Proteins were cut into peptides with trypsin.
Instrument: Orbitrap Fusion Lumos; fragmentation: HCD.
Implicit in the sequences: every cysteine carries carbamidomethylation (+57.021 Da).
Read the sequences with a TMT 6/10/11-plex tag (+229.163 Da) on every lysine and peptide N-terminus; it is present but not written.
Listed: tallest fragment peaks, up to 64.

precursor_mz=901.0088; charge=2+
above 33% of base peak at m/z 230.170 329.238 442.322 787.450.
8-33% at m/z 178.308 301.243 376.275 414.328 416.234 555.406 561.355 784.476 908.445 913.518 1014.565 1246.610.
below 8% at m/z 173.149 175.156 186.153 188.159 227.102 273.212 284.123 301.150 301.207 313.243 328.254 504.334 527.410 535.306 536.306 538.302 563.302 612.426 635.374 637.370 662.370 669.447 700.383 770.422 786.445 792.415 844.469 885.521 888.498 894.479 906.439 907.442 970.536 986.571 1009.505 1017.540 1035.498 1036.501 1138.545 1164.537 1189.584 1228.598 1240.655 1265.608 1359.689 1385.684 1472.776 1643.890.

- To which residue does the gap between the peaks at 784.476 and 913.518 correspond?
  The residue mass of glutamate (E) is 129.043, which matches the gap of 129.042.

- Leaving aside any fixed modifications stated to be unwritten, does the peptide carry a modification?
  No modifications to list.

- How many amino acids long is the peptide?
  A total of 13 residues.

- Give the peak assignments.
  y1: 376.275
y2: 504.334
y3: 561.355
y5: 787.450
y6: 888.498
y7: 1017.540
y9: 1189.584
y10: 1246.610
y11: 1359.689
y12: 1472.776
b1: 329.238
b2: 442.322
b3: 555.406
b4: 612.426
b5: 669.447
b6: 784.476
b7: 913.518
b8: 1014.565
b10: 1240.655
y5-17: 770.422
y10-18: 1228.598
a1: 301.243
a2: 414.328
a3: 527.410
a7: 885.521
a8: 986.571
int(PE): 227.102
int(PEG): 284.123
whole tag: 230.170

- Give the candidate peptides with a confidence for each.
  VLIGGDETPEGQK
Estimated probability: 0.99

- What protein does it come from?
  UDP-glucose 6-dehydrogenase (Ugdh, O70475), residues 178 to 190.